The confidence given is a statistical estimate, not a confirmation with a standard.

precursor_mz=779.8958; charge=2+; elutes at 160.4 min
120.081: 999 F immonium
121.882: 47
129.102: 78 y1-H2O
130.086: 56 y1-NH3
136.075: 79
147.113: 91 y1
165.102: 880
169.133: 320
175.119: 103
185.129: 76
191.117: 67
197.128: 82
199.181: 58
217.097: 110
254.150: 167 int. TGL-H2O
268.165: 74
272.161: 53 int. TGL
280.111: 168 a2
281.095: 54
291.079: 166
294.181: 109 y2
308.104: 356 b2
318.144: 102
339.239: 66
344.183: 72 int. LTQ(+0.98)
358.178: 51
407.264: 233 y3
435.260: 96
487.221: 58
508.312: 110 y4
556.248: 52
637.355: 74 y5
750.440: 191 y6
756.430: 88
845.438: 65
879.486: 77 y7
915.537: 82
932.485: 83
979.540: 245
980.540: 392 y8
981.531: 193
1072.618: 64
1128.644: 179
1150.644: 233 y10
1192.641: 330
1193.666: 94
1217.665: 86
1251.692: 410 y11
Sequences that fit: {"FC(+57.02)TGLTQ(+0.98)IETLFK": 0.99}
Modifications: carbamidomethylation on C2 and deamidation on Q7; Theoretical neutral mass: 1557.7749 Da; Error: +1.4 ppm; Share of listed intensity explained: 49%; Backbone bonds with an ion: 10 of 12; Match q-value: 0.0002; Taxon: Mus musculus; Order taken from the database: F1-C2, G4-L5

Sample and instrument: The sample comes from Mus musculus. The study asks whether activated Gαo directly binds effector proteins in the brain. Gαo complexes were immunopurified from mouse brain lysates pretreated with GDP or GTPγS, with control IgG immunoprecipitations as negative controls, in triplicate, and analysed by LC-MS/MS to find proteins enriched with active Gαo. Conditions of this sample: material: whole brain lysate immunoprecipitate; treatment: anti-Gαo IP, GDP; dose: 100 µM nucleotide; extract: gel plug in-gel tryptic digest. Protease used: trypsin. MS/MS acquired on Q Exactive Plus.